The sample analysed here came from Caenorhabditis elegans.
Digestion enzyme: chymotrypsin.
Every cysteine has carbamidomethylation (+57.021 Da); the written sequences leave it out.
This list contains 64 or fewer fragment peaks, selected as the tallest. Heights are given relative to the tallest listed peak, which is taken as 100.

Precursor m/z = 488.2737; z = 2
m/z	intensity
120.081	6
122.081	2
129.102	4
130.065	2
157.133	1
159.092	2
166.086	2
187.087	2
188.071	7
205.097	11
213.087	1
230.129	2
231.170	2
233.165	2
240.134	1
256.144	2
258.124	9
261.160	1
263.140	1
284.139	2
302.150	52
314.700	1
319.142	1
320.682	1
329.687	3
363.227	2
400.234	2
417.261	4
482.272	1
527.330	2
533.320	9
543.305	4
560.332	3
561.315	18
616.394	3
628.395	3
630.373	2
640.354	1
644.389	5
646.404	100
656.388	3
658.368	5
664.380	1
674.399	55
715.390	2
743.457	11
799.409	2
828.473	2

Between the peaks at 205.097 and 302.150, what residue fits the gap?
A gap of 97.053 fits proline (P), residue mass 97.053.

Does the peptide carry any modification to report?
No reportable modification.

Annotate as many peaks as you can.
imm. F = 120.081 | imm. W = 159.092 | y(1)-H2O = 187.087 | y(1) = 205.097 | a(2) = 233.165 | b(2) = 261.160 | y(2)-H2O = 284.139 | y(2) = 302.150 | b(3)-NH3 = 400.234 | b(3) = 417.261 | a(5) = 533.320 | b(5)-H2O = 543.305 | b(5) = 561.315 | a(6) = 646.404 | b(6)-H2O = 656.388 | b(6) = 674.399 | y(6) = 715.390 | y(7) = 828.473

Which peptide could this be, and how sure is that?
FLRGSLPW, near certain